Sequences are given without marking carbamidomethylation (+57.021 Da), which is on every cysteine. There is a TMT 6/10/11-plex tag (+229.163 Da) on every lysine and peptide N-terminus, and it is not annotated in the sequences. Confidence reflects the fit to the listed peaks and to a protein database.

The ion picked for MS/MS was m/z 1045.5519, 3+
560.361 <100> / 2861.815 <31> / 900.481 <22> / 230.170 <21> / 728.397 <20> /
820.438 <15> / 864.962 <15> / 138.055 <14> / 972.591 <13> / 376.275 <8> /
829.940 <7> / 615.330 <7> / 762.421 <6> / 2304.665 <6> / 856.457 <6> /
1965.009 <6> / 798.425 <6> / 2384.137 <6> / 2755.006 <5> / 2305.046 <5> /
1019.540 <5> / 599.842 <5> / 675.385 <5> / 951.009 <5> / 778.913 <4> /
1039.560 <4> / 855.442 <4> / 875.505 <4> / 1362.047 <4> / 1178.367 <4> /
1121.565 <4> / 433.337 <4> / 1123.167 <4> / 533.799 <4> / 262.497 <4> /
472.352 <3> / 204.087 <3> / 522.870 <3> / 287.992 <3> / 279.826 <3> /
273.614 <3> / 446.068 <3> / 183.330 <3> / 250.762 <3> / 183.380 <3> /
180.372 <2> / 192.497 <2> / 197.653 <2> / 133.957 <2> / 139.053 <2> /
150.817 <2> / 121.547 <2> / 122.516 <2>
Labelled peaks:
376.275  y1 +K
560.361  y3 +PS
675.385  y4 +D
762.421  y5 +S
875.505  y6 +L
615.330  b3 +QQE
972.591  b4 +K
599.842  b6^2 +PE
728.397  b9^2 +GAE
778.913  b10^2 +T
864.962  b12^2 +TA
900.481  b13^2 +A
951.009  b14^2 +T
820.438  b11-18^2
856.457  b12-17^2
1121.565  b18-18^2
1039.560  precursor-18^3
230.170  intact tag
Best hit: QQEKPEGAETTAATTNGSLSDPSK, 0.99
Elemental formula: C123[13C]12H223N32[15N]3O49
Error: -0.3 ppm
Intensity explained: 61%
Bond coverage: 13 of 23
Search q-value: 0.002
Protein match: LIM and cysteine-rich domains protein 1 (LMCD1, Q9NZU5)
Residues: 214-237
Precursor neutral mass: 3133.634 Da
Order not shown by the fragments: Q1-E3, P5-E6, G7-E9, T11-A12, T15-S18, P22-S23

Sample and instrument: Sample from Homo sapiens. Sample conditions: material: lung tissue; clinical group: never-smoker lung adenocarcinoma without EGFR or ALK alteration; extract: tryptic peptides, high-pH reversed-phase fraction, global proteome; fraction: 23. enzyme=trypsin. Data were collected with HCD fragmentation on Q Exactive.